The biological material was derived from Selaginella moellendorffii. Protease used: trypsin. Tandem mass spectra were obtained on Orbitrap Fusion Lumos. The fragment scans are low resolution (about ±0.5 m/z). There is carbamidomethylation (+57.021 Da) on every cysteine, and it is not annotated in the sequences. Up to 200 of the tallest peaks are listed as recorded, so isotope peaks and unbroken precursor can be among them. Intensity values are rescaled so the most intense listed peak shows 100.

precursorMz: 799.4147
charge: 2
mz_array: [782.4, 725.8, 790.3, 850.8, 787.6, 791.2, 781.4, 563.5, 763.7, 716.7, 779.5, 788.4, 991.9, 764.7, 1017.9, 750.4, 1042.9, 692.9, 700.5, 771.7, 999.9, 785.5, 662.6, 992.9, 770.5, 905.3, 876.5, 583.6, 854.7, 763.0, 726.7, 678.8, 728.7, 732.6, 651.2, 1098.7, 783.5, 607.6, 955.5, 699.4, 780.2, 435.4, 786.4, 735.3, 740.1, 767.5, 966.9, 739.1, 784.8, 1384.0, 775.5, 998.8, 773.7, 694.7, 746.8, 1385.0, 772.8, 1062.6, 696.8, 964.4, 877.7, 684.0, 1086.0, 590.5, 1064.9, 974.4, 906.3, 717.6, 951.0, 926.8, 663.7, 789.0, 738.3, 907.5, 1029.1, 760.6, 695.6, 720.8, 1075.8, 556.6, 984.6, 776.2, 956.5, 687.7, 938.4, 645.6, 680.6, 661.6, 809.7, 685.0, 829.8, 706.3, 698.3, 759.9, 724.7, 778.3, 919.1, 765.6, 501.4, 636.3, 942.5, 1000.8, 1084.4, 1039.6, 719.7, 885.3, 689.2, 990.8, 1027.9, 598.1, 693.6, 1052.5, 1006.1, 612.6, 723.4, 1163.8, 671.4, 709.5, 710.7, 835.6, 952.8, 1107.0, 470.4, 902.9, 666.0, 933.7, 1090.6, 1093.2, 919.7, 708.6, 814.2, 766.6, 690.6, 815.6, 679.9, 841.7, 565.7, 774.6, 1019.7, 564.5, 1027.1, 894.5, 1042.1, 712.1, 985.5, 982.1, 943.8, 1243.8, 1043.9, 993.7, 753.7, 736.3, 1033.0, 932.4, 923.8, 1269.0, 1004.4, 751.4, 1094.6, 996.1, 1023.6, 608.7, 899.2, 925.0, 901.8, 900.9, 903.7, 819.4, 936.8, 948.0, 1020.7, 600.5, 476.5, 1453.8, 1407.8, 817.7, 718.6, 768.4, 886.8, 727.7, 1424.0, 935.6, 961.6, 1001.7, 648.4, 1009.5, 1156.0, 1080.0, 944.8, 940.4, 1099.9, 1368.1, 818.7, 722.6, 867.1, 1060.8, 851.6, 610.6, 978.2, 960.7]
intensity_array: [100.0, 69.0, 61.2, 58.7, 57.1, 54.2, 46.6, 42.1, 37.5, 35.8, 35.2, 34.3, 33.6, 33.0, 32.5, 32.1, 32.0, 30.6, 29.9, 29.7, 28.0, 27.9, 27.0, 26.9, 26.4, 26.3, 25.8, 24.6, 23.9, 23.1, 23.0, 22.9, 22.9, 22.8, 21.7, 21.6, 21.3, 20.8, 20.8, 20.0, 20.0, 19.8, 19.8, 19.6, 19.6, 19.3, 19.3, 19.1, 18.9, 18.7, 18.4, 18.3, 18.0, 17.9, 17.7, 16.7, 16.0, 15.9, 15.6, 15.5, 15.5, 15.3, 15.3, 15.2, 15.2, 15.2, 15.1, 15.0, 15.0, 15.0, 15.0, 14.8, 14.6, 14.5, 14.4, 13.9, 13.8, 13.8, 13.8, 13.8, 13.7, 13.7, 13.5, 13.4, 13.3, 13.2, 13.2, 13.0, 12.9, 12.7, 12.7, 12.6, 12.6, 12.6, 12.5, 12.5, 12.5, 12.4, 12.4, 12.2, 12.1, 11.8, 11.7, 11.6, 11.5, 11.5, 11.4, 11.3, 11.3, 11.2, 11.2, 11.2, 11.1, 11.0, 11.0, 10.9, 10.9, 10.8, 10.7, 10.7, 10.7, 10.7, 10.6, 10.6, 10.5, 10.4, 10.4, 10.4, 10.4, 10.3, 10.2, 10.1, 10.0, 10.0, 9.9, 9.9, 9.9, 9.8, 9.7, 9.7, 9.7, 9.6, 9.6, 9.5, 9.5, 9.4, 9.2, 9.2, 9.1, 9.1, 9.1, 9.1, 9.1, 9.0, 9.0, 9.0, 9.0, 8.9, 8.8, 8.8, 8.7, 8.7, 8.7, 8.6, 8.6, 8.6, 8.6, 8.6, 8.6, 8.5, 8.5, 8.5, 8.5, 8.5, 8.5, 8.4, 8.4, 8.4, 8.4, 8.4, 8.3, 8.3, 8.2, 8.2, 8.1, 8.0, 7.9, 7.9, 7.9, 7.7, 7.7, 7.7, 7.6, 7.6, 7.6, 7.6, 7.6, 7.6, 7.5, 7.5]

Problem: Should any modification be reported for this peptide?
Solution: Negative.

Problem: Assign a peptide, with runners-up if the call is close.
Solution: TIDNYDLTVQFLR
P(correct): 99%

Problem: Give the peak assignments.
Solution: 790.3 = precursor-H2O²⁺; 563.5 = y4; 763.7 = y6; 991.9 = y8; 662.6 = y5; 992.9 = y8 M+1; 435.4 = y3; 1384.0 = y11; 1385.0 = y11 M+1; 590.5 = b5-NH3; 663.7 = y5 M+1; 1163.8 = b10; 835.6 = b7; 564.5 = y4 M+1; 1269.0 = y10; 1424.0 = b12; 722.6 = b6